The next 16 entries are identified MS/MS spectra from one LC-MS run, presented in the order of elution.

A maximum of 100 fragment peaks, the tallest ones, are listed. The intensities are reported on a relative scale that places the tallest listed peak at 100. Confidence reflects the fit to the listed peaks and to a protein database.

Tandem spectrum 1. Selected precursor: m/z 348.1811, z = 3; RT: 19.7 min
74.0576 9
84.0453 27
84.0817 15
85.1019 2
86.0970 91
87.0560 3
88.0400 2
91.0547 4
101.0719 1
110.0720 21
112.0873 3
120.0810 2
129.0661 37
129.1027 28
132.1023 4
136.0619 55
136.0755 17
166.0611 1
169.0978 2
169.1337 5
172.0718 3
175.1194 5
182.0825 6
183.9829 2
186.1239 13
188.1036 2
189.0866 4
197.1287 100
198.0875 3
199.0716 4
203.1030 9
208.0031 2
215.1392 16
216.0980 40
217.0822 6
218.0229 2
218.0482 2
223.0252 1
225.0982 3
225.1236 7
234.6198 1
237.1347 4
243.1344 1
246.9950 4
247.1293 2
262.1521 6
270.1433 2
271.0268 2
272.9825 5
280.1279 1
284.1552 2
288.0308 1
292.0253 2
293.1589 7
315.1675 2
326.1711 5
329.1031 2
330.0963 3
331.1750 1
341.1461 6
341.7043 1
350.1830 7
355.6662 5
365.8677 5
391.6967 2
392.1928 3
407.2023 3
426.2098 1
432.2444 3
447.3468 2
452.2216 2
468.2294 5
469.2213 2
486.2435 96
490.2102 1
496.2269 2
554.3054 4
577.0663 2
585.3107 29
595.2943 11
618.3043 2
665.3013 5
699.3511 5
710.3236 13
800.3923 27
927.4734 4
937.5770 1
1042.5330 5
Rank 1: EITNVHSSR [secure]
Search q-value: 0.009
Taxon: Homo sapiens
Peaks accounted for: {"486.2435": "y4", "86.0970": "immonium L/I", "585.3107": "y5", "84.0453": "immonium E-H2O", "110.0720": "immonium H", "215.1392": "a2", "350.1830": "y6^2", "293.1589": "y5^2", "225.1236": "b2-H2O", "262.1521": "y2", "175.1194": "y1", "1042.5330": "precursor", "326.1711": "b3-H2O", "699.3511": "y6", "468.2294": "y4-H2O", "392.1928": "y7-NH3^2", "87.0560": "immonium N", "112.0873": "immonium R-NH3", "315.1675": "internal TNV", "284.1552": "y5-H2O^2", "391.6967": "y7-H2O^2", "469.2213": "y4-NH3", "331.1750": "y3-H2O", "234.6198": "y4-H2O^2", "243.1344": "b2"}

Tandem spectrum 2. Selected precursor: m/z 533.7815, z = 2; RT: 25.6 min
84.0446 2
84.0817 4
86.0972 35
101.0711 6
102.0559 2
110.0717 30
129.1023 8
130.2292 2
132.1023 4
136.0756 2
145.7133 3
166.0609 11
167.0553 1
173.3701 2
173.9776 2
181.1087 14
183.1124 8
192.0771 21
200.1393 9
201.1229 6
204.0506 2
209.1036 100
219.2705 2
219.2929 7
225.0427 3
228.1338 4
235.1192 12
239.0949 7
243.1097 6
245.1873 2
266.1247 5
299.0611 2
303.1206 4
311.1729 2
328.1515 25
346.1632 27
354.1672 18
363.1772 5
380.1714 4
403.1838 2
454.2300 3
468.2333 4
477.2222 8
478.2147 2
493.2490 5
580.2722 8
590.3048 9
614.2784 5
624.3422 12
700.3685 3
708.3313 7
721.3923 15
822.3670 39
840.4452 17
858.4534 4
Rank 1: AHHPHQNLI [secure]
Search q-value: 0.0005
Taxon: Homo sapiens
Peaks accounted for: {"209.1036": "b2", "822.3670": "b7", "86.0972": "immonium L/I", "110.0717": "immonium H", "346.1632": "b3", "328.1515": "b3-H2O", "721.3923": "y6", "181.1087": "a2", "235.1192": "internal HP", "624.3422": "y5", "200.1393": "internal NL-CO", "590.3048": "internal PHQNL", "477.2222": "internal PHQN", "580.2722": "b5", "708.3313": "b6", "101.0711": "immonium Q", "243.1097": "internal QN", "363.1772": "internal PHQ", "493.2490": "internal HQNL", "266.1247": "internal HQ", "858.4534": "y7", "228.1338": "internal NL", "468.2333": "b8^2", "132.1023": "y1", "84.0446": "immonium Q-NH3", "403.1838": "b7-NH3^2", "245.1873": "y2"}

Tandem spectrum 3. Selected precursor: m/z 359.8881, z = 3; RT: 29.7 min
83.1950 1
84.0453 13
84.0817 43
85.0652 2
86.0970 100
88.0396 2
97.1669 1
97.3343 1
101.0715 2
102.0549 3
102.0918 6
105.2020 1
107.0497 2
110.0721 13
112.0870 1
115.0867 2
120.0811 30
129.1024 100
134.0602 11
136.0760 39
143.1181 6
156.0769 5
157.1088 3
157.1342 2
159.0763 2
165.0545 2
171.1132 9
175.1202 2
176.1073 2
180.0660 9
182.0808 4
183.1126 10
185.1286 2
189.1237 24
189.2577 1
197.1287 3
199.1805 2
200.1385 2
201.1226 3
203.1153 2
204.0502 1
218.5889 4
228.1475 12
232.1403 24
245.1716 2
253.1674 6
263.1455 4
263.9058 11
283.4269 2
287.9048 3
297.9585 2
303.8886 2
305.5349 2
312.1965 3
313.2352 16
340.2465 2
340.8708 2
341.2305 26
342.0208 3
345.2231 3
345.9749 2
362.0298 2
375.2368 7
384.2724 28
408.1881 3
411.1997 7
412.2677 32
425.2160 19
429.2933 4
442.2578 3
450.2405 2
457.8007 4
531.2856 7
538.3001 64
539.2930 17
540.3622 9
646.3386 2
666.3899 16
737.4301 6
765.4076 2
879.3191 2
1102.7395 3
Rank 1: RAIAKIRSY [probable]
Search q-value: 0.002
Taxon: Homo sapiens
Peaks accounted for: {"86.0970": "immonium L/I", "538.3001": "y4", "84.0817": "immonium K-NH3", "136.0760": "immonium Y", "412.2677": "b4", "384.2724": "a4", "341.2305": "b3", "425.2160": "y3", "666.3899": "y5", "313.2352": "a3", "228.1475": "b2", "540.3622": "b5", "737.4301": "y6", "182.0808": "y1", "408.1881": "y3-NH3", "200.1385": "internal AK", "185.1286": "internal AI", "157.1342": "internal AI-CO", "112.0870": "immonium R-NH3"}

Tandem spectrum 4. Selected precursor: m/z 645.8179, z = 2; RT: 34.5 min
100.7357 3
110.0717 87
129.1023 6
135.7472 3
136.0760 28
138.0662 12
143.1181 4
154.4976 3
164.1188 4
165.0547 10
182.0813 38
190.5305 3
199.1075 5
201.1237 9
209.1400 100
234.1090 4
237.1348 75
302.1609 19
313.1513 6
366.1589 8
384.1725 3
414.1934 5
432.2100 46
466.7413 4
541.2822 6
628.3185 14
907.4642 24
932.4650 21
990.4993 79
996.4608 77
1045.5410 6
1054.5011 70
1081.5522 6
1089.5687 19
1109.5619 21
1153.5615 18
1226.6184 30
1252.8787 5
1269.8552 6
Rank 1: HVM(+15.99)PRGSGTGIY [probable]
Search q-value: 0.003
Taxon: Homo sapiens
Peaks accounted for: {"209.1400": "a2", "110.0717": "immonium H", "990.4993": "y10-CH4SO", "996.4608": "b10", "237.1348": "b2", "1054.5011": "y10", "182.0813": "y1", "136.0760": "immonium Y", "907.4642": "y9", "1109.5619": "b11", "932.4650": "b10-CH4SO", "1089.5687": "y11-CH4SO", "1153.5615": "y11", "366.1589": "b3-H2O", "1081.5522": "a11", "384.1725": "b3"}

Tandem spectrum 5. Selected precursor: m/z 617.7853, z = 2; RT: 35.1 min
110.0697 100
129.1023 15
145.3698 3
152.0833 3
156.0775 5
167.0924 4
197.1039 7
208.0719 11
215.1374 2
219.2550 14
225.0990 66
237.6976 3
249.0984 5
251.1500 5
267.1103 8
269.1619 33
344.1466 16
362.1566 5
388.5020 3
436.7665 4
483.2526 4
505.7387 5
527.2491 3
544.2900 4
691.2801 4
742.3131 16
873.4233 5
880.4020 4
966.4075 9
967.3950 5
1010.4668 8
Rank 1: SHHEAEFQHL [probable]
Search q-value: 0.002
Taxon: Homo sapiens
Peaks accounted for: {"110.0697": "immonium H", "225.0990": "b2", "269.1619": "y2", "344.1466": "b3-H2O", "966.4075": "b8", "1010.4668": "y8", "267.1103": "internal HE", "197.1039": "a2", "362.1566": "b3", "251.1500": "y2-H2O", "249.0984": "internal HE-H2O", "873.4233": "y7", "505.7387": "y8^2", "691.2801": "b6", "544.2900": "y4"}

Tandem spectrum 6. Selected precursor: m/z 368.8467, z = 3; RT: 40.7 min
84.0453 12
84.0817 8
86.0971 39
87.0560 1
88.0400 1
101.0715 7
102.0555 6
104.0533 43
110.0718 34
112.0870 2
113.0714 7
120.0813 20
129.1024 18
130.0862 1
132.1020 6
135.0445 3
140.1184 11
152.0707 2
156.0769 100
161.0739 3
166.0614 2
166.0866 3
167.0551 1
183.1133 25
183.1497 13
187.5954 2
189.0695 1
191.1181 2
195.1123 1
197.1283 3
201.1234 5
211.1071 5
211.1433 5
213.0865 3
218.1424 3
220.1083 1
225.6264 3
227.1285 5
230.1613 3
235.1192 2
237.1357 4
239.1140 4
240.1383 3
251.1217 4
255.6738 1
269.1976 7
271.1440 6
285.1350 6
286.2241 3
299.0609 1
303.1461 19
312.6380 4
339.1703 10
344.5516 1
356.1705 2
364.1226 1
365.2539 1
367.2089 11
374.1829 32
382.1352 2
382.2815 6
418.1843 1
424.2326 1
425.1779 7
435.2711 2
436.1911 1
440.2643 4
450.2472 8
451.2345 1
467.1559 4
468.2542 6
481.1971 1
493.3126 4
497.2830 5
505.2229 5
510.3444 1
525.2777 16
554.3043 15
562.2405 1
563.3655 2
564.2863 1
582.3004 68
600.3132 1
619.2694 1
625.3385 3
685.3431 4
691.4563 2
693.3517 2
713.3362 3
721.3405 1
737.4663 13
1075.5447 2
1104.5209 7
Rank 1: EVRTGGMAFH [secure]
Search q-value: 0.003
Taxon: Homo sapiens
Peaks accounted for: {"156.0769": "y1", "582.3004": "b6-H2O", "104.0533": "immonium M", "110.0718": "immonium H", "374.1829": "y3", "120.0813": "immonium F", "303.1461": "y2", "525.2777": "b5-H2O", "84.0453": "immonium E-H2O", "367.2089": "b3-H2O", "1104.5209": "precursor", "102.0555": "a1", "285.1350": "y2-H2O", "468.2542": "b4-H2O", "505.2229": "y4", "211.1071": "b2-H2O", "201.1234": "a2", "713.3362": "b7-H2O", "161.0739": "internal GM-CO", "112.0870": "immonium R-NH3", "356.1705": "y3-H2O", "187.5954": "y3^2", "619.2694": "y6", "600.3132": "b6", "562.2405": "y5", "189.0695": "internal GM"}

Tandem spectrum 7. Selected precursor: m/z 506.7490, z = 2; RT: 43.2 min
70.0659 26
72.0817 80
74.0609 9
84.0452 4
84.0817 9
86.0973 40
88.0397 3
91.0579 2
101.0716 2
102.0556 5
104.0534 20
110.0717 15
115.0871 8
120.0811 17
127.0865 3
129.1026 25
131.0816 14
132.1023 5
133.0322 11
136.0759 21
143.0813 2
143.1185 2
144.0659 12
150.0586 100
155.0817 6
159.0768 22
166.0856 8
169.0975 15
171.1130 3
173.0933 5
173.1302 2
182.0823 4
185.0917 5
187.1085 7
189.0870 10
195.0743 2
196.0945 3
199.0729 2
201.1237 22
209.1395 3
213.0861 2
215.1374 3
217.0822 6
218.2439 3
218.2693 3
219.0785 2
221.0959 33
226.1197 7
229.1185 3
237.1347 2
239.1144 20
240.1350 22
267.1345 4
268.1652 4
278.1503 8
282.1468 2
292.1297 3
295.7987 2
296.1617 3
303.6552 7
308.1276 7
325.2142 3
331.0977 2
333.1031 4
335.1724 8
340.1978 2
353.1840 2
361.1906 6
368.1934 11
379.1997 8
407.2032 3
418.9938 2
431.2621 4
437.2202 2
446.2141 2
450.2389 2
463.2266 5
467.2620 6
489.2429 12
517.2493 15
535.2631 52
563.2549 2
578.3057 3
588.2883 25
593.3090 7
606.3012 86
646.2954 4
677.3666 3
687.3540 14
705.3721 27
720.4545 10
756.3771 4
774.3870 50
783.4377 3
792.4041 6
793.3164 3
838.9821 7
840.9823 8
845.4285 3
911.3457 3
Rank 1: HTPAGAAVSAM [secure]
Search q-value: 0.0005
Taxon: Homo sapiens
Peaks accounted for: {"150.0586": "y1", "606.3012": "b7", "72.0817": "immonium V", "535.2631": "b6", "774.3870": "y9", "221.0959": "y2", "705.3721": "b8", "70.0659": "immonium P", "588.2883": "b7-H2O", "159.0768": "internal SA", "104.0534": "immonium M", "239.1144": "b2", "517.2493": "b6-H2O", "110.0717": "immonium H", "169.0975": "internal PA", "687.3540": "b8-H2O", "131.0816": "internal SA-CO", "368.1934": "internal PAGAA", "74.0609": "immonium T", "115.0871": "internal AA-CO", "303.6552": "b7^2", "308.1276": "y3", "226.1197": "internal PAG", "187.1085": "internal VS", "792.4041": "b9", "467.2620": "internal PAGAAV", "756.3771": "y9-H2O", "171.1130": "internal AV", "407.2032": "b4", "578.3057": "a7", "845.4285": "b10-H2O", "353.1840": "b8^2", "446.2141": "b5-H2O", "143.0813": "internal AA", "143.1185": "internal AV-CO"}

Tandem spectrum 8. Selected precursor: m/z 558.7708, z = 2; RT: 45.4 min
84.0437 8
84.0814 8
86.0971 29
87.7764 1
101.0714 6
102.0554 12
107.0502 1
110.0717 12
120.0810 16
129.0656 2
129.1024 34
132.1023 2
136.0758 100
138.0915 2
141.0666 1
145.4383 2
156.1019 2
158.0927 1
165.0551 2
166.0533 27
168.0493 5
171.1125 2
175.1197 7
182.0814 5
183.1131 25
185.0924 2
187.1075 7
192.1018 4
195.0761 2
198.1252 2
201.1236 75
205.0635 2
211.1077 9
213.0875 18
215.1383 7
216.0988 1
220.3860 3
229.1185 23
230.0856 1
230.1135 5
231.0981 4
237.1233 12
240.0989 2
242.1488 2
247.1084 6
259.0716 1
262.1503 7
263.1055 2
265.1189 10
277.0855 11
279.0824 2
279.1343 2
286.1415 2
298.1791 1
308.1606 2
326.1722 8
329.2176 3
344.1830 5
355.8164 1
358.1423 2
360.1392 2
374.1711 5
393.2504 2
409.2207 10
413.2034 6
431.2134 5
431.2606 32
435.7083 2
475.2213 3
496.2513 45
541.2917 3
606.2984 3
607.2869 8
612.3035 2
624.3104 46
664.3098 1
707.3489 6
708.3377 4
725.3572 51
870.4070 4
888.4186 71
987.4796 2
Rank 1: EVYTQSFSR [secure]
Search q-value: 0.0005
Taxon: Homo sapiens
Peaks accounted for: {"136.0758": "immonium Y", "201.1236": "a2", "888.4186": "y7", "725.3572": "y6", "624.3104": "y5", "496.2513": "y4", "229.1185": "b2", "120.0810": "immonium F", "102.0554": "a1", "237.1233": "internal YT-CO", "265.1189": "internal YT", "409.2207": "y3", "211.1077": "b2-H2O", "607.2869": "y5-NH3", "84.0437": "immonium E-H2O", "262.1503": "y2", "175.1197": "y1", "101.0714": "immonium Q", "707.3489": "y6-H2O", "247.1084": "internal YT-H2O", "374.1711": "b3-H2O", "230.1135": "internal TQ", "870.4070": "y7-H2O", "708.3377": "y6-NH3", "606.2984": "y5-H2O", "475.2213": "b4-H2O", "987.4796": "y8", "435.7083": "y7-H2O^2", "216.0988": "internal QS", "158.0927": "y1-NH3"}

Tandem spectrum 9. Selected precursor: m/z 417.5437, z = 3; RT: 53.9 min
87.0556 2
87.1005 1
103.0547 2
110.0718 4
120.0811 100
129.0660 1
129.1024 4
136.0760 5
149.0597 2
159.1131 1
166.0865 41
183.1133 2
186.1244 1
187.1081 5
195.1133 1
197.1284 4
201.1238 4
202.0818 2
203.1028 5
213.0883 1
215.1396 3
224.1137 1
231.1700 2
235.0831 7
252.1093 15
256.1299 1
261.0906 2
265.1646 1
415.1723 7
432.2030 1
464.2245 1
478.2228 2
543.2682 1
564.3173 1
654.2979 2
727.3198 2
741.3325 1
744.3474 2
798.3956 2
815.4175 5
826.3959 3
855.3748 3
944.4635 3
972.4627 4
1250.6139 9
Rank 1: NHYKSNVEIF [secure]
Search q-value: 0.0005
Taxon: Homo sapiens
Peaks accounted for: {"120.0811": "immonium F", "166.0865": "y1", "252.1093": "b2", "1250.6139": "precursor", "415.1723": "b3", "235.0831": "b2-NH3", "136.0760": "immonium Y", "110.0718": "immonium H", "972.4627": "b8", "944.4635": "a8", "727.3198": "b6-NH3", "744.3474": "b6", "202.0818": "internal SN", "87.0556": "a1", "478.2228": "b8-NH3^2", "224.1137": "a2", "543.2682": "b4"}

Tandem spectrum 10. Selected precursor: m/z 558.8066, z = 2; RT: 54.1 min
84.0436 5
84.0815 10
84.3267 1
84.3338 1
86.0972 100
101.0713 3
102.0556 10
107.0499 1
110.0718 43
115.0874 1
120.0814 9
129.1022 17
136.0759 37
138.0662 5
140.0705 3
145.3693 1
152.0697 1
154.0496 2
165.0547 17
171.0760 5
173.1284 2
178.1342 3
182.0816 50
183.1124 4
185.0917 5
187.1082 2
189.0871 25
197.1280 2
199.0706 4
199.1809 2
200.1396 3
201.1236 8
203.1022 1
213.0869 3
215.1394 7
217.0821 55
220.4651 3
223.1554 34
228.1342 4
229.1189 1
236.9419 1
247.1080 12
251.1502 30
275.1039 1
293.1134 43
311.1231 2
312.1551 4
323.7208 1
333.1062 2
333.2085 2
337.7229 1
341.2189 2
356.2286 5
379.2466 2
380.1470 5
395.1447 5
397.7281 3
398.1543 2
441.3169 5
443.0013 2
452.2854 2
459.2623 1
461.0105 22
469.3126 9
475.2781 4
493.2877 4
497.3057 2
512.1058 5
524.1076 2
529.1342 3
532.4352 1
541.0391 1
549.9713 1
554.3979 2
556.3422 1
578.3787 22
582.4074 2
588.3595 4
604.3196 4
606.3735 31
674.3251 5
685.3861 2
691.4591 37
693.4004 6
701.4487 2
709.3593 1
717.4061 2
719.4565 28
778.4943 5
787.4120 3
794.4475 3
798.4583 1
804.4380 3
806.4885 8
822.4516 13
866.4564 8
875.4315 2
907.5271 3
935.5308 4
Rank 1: HIKNIISEY [secure]
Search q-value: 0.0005
Taxon: Homo sapiens
Peaks accounted for: {"86.0972": "immonium L/I", "217.0821": "internal SE", "182.0816": "y1", "293.1134": "y2-H2O", "110.0718": "immonium H", "136.0759": "immonium Y", "691.4591": "a6", "223.1554": "a2", "606.3735": "b5", "251.1502": "b2", "719.4565": "b6", "189.0871": "internal SE-CO", "578.3787": "a5", "84.0815": "immonium K-NH3", "102.0556": "immonium E", "469.3126": "internal IKNI", "806.4885": "b7", "866.4564": "y7", "201.1236": "internal IS", "84.0436": "immonium E-H2O", "778.4943": "a7", "356.2286": "internal IKN", "380.1470": "y3-H2O", "493.2877": "b4", "935.5308": "b8", "588.3595": "b5-H2O", "183.1124": "internal IS-H2O", "475.2781": "b4-H2O", "228.1342": "internal NI", "199.0706": "internal SE-H2O", "200.1396": "internal NI-CO", "398.1543": "y3", "379.2466": "b3", "341.2189": "internal NII", "173.1284": "internal IS-CO", "701.4487": "b6-H2O", "311.1231": "y2", "459.2623": "b8-H2O^2"}

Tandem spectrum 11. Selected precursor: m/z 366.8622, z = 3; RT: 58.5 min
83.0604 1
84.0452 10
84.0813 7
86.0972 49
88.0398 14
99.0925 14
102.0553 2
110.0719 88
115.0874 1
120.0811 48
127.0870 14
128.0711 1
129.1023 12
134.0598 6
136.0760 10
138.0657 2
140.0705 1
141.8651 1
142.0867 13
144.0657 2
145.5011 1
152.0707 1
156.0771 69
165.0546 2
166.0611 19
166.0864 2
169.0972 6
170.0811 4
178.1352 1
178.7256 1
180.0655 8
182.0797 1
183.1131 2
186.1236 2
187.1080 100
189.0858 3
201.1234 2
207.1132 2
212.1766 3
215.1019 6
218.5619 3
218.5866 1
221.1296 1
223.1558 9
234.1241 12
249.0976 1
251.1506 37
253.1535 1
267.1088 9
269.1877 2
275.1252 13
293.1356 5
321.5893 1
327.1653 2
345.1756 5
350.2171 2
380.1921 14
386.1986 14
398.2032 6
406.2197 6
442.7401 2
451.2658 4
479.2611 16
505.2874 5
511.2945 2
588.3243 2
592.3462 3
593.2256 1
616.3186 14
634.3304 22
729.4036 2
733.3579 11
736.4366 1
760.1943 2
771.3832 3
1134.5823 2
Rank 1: DVIHEVLHH [secure]
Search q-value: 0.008
Taxon: Homo sapiens
Peaks accounted for: {"187.1080": "a2", "110.0719": "immonium H", "156.0771": "y1", "86.0972": "immonium L/I", "251.1506": "internal IH", "634.3304": "y5", "479.2611": "internal VIHE", "88.0398": "a1", "380.1921": "internal IHE", "616.3186": "y5-H2O", "386.1986": "y6^2", "275.1252": "y2-H2O", "84.0452": "immonium E-H2O", "267.1088": "internal HE", "223.1558": "internal IH-CO", "406.2197": "y3", "215.1019": "b2", "293.1356": "y2", "505.2874": "y4", "771.3832": "y6", "350.2171": "internal VIH", "102.0553": "immonium E", "442.7401": "y7^2", "138.0657": "y1-H2O", "249.0976": "internal HE-H2O"}

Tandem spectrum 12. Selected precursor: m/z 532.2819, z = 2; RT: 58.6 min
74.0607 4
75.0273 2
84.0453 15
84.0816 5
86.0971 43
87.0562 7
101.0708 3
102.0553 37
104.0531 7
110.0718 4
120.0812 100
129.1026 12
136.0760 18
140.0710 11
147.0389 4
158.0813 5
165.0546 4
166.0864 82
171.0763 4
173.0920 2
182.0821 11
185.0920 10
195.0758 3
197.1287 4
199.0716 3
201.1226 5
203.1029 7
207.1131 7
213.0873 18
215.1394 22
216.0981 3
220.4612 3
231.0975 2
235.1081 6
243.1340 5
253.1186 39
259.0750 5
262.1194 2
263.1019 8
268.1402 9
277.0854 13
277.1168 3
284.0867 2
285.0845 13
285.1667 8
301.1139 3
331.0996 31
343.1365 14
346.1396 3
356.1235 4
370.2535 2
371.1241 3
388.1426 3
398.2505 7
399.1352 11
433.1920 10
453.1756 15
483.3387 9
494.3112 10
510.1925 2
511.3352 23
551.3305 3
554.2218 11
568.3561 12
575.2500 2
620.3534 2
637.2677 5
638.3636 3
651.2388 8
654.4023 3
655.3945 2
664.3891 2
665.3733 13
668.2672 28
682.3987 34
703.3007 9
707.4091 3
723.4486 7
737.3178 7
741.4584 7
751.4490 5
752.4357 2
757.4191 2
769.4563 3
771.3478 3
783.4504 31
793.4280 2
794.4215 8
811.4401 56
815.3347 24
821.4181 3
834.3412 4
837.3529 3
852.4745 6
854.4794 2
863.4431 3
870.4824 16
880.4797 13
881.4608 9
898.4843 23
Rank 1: QRLIGNESF [secure]
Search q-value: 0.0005
Taxon: Homo sapiens
Peaks accounted for: {"120.0812": "immonium F", "166.0864": "y1", "811.4401": "b7", "86.0971": "immonium L/I", "253.1186": "y2", "102.0553": "immonium E", "682.3987": "b6", "783.4504": "a7", "511.3352": "b4", "84.0453": "immonium E-H2O", "665.3733": "b6-NH3", "568.3561": "b5", "494.3112": "b4-NH3", "268.1402": "b2-NH3", "483.3387": "a4", "285.1667": "b2", "794.4215": "b7-NH3", "398.2505": "b3", "87.0562": "immonium N", "235.1081": "y2-H2O", "301.1139": "internal GNE", "654.4023": "a6", "388.1426": "internal GNES", "101.0708": "a1", "551.3305": "b5-NH3", "664.3891": "b6-H2O", "793.4280": "b7-H2O", "370.2535": "a3"}

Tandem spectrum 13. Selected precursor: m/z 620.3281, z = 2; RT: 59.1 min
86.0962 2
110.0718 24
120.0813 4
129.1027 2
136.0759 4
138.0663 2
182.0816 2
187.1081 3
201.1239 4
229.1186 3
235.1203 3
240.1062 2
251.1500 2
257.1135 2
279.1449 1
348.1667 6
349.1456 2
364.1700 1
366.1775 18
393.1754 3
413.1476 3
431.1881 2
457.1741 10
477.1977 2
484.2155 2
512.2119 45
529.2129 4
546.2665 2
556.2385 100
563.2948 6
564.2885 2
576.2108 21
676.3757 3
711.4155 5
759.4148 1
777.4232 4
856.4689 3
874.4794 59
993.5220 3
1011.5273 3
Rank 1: DLHPTLPAGRY [secure]
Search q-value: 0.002
Taxon: Homo sapiens
Peaks accounted for: {"874.4794": "y8", "110.0718": "immonium H", "366.1775": "b3", "348.1667": "b3-H2O", "563.2948": "y5", "777.4232": "y7", "136.0759": "immonium Y", "201.1239": "a2", "993.5220": "y9-H2O", "856.4689": "y8-H2O", "229.1186": "b2", "676.3757": "y6", "235.1203": "internal HP", "546.2665": "b5-H2O", "182.0816": "y1", "86.0962": "immonium L/I", "251.1500": "internal LH", "759.4148": "y7-H2O"}

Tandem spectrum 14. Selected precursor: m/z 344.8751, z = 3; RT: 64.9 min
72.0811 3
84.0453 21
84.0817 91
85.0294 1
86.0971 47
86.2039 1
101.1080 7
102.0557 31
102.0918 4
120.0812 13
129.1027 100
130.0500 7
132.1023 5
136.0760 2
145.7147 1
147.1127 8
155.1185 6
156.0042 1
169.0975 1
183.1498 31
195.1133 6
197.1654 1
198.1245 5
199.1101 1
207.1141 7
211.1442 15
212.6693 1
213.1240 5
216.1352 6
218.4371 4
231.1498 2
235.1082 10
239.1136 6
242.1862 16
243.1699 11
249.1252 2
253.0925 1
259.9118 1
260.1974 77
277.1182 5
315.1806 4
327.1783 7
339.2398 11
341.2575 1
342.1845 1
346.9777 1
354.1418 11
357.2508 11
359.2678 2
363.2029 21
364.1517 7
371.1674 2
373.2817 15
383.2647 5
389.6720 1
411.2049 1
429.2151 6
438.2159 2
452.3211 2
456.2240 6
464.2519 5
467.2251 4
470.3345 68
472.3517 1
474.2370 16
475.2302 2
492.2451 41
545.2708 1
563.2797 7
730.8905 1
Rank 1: KSFEAPIKL [secure]
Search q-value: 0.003
Taxon: Homo sapiens
Peaks accounted for: {"84.0817": "immonium K-NH3", "260.1974": "y2", "470.3345": "y4", "86.0971": "immonium L/I", "492.2451": "b4", "183.1498": "internal PI-CO", "102.0557": "immonium E", "84.0453": "immonium E-H2O", "363.2029": "b3", "474.2370": "b4-H2O", "242.1862": "y2-H2O", "211.1442": "internal PI", "373.2817": "y3", "120.0812": "immonium F", "339.2398": "internal PIK", "243.1699": "y2-NH3", "235.1082": "internal SF", "101.1080": "a1", "563.2797": "b5", "207.1141": "internal SF-CO", "364.1517": "internal SFE", "216.1352": "b2", "132.1023": "y1", "198.1245": "b2-H2O", "464.2519": "a4", "277.1182": "internal FE", "452.3211": "y4-H2O", "249.1252": "internal FE-CO", "545.2708": "b5-H2O", "169.0975": "internal AP", "199.1101": "b2-NH3"}

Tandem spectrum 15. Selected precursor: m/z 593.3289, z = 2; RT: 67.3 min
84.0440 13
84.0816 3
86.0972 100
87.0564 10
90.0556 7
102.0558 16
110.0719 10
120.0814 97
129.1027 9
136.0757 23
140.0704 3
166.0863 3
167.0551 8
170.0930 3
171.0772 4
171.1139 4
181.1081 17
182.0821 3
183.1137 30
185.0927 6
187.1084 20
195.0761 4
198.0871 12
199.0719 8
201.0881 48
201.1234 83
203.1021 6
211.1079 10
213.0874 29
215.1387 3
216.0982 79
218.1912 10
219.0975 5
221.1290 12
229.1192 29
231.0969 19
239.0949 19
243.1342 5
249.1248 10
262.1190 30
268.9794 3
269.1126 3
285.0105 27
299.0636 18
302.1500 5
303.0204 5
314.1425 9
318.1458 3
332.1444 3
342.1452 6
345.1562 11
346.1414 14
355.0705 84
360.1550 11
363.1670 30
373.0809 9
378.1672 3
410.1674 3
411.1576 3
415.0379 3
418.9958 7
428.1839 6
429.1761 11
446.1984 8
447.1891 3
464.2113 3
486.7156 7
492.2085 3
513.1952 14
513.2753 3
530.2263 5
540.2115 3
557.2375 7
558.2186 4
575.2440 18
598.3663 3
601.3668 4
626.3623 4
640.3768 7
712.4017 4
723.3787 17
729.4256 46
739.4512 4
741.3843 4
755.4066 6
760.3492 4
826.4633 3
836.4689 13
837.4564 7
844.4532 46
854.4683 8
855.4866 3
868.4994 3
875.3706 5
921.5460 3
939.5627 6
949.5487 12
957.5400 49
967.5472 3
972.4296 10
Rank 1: EVIDQRLIEA [secure]
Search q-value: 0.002
Taxon: Homo sapiens
Peaks accounted for: {"86.0972": "immonium L/I", "201.1234": "a2", "957.5400": "y8", "201.0881": "y2-H2O", "729.4256": "y6", "844.4532": "y7", "229.1192": "b2", "723.3787": "b6-H2O", "102.0558": "a1", "836.4689": "b7-H2O", "84.0440": "immonium E-H2O", "949.5487": "b8-H2O", "211.1079": "b2-H2O", "854.4683": "b7", "90.0556": "y1", "837.4564": "b7-NH3", "939.5627": "a8", "219.0975": "y2", "741.3843": "b6", "601.3668": "y5", "712.4017": "y6-NH3", "967.5472": "b8", "513.2753": "internal IDQR"}

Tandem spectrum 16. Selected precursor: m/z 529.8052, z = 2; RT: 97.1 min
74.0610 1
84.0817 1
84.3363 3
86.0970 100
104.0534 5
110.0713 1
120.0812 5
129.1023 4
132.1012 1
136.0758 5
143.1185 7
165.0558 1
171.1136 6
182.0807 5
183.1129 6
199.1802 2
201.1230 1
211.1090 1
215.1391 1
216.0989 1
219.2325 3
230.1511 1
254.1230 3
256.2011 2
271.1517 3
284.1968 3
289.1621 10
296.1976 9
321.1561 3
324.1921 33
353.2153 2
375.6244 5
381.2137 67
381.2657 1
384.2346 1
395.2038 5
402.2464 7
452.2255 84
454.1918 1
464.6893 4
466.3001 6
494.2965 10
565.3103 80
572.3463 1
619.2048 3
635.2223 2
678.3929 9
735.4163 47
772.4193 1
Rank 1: (-17.03)-QIVGLYNRL [secure]
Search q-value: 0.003
Taxon: Homo sapiens
Peaks accounted for: {"86.0970": "immonium L/I", "565.3103": "y4", "381.2137": "b4", "735.4163": "y6", "324.1921": "b3", "494.2965": "b5", "678.3929": "y5", "296.1976": "a3", "402.2464": "y3", "143.1185": "internal GL-CO", "171.1136": "internal GL", "466.3001": "a5", "136.0758": "immonium Y", "271.1517": "internal NR", "384.2346": "y3-H2O", "132.1012": "y1"}

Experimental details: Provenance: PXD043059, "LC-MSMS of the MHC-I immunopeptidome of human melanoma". Derived from Homo sapiens. No protease digestion was performed before the peptides were measured. The instrument in this experiment was orbitrap.